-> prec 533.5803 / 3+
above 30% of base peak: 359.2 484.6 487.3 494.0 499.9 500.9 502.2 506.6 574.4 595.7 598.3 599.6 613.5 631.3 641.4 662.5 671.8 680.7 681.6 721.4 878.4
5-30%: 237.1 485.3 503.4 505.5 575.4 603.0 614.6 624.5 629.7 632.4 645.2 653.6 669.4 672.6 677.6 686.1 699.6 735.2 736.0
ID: RDETEC[Carbamidomethyl]SFSKPSR
ID confidence: secure
Precursor mass error: +2.2 ppm; Intensity explained: 37%; Bonds covered: 7 of 12; From protein: Pleckstrin homology domain containing, family G (with RhoGef domain) member 1 (Plekhg1, A0A5F8MPP0); Organism: Mus musculus; Order not shown by the fragments: R1-T4, C6-S7, S12-R13
Fragment ions: 359.2 -> y3 | 484.6 -> y8^2 | 487.3 -> y4 | 502.2 -> b4 | 574.4 -> y5 | 575.4 -> y5+i | 631.3 -> b5 | 632.4 -> b5+i | 669.4 -> b11^2 | 721.4 -> y6 | 878.4 -> b7

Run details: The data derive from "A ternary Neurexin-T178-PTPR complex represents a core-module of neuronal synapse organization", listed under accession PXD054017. Species listed for the study: Mus musculus and Rattus norvegicus. Experimental condition: material: brain membrane fraction; treatment: control IgG affinity purification; method: Orbitrap Elite, CID top10. Proteins were proteolysed with trypsin. The fragmentation method was CID. Fragments were measured at unit resolution, so match them within 0.5 m/z.